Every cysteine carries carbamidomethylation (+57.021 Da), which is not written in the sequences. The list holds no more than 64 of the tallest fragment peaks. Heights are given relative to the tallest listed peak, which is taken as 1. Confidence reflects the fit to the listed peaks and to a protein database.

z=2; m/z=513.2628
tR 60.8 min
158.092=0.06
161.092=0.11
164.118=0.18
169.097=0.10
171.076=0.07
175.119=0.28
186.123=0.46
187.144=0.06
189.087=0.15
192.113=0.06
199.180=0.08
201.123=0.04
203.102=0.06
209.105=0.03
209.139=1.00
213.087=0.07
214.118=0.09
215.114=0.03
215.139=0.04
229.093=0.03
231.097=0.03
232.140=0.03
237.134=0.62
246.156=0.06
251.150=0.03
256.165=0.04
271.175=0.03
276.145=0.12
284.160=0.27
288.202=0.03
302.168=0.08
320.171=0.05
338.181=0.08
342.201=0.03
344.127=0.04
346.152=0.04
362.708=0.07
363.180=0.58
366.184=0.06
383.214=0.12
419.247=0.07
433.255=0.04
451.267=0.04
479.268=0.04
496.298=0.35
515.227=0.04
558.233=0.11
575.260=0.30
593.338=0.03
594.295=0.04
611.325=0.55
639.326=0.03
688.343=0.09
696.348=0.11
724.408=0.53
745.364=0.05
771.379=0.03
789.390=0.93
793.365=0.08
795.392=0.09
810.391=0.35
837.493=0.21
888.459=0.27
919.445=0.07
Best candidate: HVTIPDMGR (prob. 99%)
Mods: none
Chemical formula: C43H72N14O13S
Theoretical neutral mass: 1024.5124 Da
Explained intensity: 49%
Order taken from the database: P5-D6
Peak identities:
175.119	y1 +R
232.140	y2 +G
363.180	y3 +M
575.260	y5 +PD
688.343	y6 +I
789.390	y7 +T
888.459	y8 +V
237.134	b2 +HV
338.181	b3 +T
451.267	b4 +I
158.092	y1-NH3
215.114	y2-NH3
346.152	y3-NH3
231.097	y4-NH3++
558.233	y5-NH3
771.379	y7-H2O
320.171	b3-H2O
433.255	b4-H2O
209.139	a2
187.144	int(TI-CO)
201.123	int(VT)
213.087	int(PD)
215.139	int(TI)
344.127	int(PDM)
Likely also present: STIIDIHAR, charge 2, m/z 513.29; its peaks: b2 189.087, y2 246.156, b3 302.168, y3 383.214, y4 496.298, y5 611.325, y6 724.408, y7 837.493

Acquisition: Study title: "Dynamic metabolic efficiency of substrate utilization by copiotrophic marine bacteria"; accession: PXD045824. The study's record names Alteromonas macleodii and Ruegeria pomeroyi DSS-3. Experimental condition: strain: DSS-3; material: cells; medium: acetate. Proteolysis: trypsin. The instrument in this experiment was Orbitrap Fusion.